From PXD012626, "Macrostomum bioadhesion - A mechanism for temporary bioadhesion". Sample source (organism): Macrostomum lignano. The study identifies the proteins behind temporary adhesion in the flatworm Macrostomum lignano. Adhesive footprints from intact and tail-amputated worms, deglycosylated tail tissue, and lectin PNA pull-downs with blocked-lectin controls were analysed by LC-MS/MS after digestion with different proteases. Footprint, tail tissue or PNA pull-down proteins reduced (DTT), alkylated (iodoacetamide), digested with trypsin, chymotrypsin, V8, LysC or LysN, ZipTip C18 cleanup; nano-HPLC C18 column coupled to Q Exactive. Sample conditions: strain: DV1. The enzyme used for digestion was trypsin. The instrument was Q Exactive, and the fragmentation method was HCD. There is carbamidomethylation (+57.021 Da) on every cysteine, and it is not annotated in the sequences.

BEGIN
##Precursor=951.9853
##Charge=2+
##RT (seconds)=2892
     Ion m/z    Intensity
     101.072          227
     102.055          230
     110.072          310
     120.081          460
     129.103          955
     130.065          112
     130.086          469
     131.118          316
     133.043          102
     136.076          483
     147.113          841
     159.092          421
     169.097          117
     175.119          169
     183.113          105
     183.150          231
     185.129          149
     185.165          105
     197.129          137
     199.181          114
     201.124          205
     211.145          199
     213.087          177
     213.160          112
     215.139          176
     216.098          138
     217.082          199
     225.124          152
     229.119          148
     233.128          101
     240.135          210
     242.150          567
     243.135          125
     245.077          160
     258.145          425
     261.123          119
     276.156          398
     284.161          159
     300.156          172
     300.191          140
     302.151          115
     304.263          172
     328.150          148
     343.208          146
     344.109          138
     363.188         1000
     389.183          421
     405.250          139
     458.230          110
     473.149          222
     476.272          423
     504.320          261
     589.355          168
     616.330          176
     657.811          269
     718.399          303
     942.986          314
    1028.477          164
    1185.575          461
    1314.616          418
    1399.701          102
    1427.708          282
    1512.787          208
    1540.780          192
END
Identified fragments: 147.113 -> y1+ +K, 276.156 -> y2+ +E, 363.188 -> y3+ +S, 476.272 -> y4+ +L, 589.355 -> y5+ +L, 718.399 -> y6+ +E, 616.330 -> y10++, 242.150 -> b2+ +LQ, 1185.575 -> b10+, 1314.616 -> b11+ +E, 657.811 -> b11++, 1427.708 -> b12+ +L, 1540.780 -> b13+ +L, 129.103 -> y1-H2O+, 130.086 -> y1-NH3+, 258.145 -> y2-H2O+, 225.124 -> b2-NH3+, 1399.701 -> a12+, 1512.787 -> a13+, 942.986 -> prec-H2O++, 183.113 -> int LS-H2O, 201.124 -> int LS, 215.139 -> int LE-CO, 216.098 -> int QS, 217.082 -> int SE, 229.119 -> int EV, 243.135 -> int LE, 245.077 -> int ED, 101.072 -> imm. Q, 102.055 -> imm. E
Peptide call: LQSEVDRLEDELLSEK (high)
Modifications: none
Precursor mass error: -1.1 ppm
Matched intensity: 60%
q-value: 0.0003
Observed mass: 1901.956 Da